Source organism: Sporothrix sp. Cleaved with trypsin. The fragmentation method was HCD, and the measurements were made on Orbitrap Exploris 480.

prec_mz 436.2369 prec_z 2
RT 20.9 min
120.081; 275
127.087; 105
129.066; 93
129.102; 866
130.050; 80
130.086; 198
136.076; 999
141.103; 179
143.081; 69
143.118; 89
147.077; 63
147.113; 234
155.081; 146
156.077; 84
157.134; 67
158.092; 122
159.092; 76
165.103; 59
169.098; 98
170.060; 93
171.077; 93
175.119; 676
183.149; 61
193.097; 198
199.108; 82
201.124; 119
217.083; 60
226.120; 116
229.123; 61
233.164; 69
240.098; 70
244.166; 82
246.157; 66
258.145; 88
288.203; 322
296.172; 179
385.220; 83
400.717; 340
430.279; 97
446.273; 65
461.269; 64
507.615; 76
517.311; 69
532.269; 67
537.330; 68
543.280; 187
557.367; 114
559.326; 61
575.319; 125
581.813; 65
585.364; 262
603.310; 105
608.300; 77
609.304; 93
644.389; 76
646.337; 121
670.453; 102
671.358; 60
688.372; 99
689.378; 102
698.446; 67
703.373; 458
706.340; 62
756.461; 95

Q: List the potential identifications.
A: APGAELSAR - confident

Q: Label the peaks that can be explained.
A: [(141.103, "a2"), (158.092, "y1-17"), (169.098, "b2"), (175.119, "y1"), (226.120, "b3"), (246.157, "y2"), (400.717, "y8^2"), (446.273, "y4"), (575.319, "y5"), (608.300, "b7-18"), (703.373, "y7")]

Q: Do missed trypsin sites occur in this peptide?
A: The peptide contains none.

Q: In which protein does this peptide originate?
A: RanBD1 domain-containing protein (SEUCBS140593_000660, A0ABP0AS04, Sporothrix eucalyptigena), residues 196 to 204 (not unique: other genes encoding it, 1).

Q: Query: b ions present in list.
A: b2 and b3.

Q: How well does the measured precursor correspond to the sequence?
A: The deviation from the calculated m/z of 436.2352 is +3.8 ppm.